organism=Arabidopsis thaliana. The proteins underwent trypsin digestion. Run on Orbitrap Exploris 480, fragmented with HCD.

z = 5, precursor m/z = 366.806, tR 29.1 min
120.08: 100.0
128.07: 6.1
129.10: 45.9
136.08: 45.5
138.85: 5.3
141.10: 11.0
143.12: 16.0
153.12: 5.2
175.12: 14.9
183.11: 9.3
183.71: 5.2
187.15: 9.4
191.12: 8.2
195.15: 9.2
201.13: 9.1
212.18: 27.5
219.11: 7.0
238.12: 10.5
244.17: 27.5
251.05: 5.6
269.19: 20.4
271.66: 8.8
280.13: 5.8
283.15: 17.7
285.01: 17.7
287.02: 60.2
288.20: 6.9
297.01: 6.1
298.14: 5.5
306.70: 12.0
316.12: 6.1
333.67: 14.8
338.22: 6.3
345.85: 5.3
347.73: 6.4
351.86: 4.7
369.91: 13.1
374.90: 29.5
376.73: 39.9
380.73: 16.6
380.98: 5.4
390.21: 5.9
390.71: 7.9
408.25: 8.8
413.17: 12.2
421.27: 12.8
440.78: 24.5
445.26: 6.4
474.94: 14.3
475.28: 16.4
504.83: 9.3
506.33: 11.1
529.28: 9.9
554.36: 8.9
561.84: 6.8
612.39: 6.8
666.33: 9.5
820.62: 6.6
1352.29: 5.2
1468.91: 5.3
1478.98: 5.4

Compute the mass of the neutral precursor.
Neutral mass = 5 × (m/z − 1.00728) = 1828.994 Da.

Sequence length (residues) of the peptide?
15 residues in total.

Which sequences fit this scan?
FYPAEDVKKPLPNRR - 99%

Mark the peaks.
y1 at 175.12; y3 at 445.26; y4^2 at 271.66; y6^2 at 376.73; y7^2 at 440.78; y8^2 at 504.83; y9^2 at 554.36; y9^3 at 369.91; y10^3 at 408.25; y12^3 at 474.94; a2 at 283.15; int. PAE-18 at 280.13; int. PAE at 298.14; int. AED at 316.12; int. PAED at 413.17; Imm-F at 120.08; Imm-Y at 136.08; y12^3 iso1 at 475.28

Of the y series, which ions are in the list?
y1, y3, y4, y6, y7, y8, y9, y10 and y12.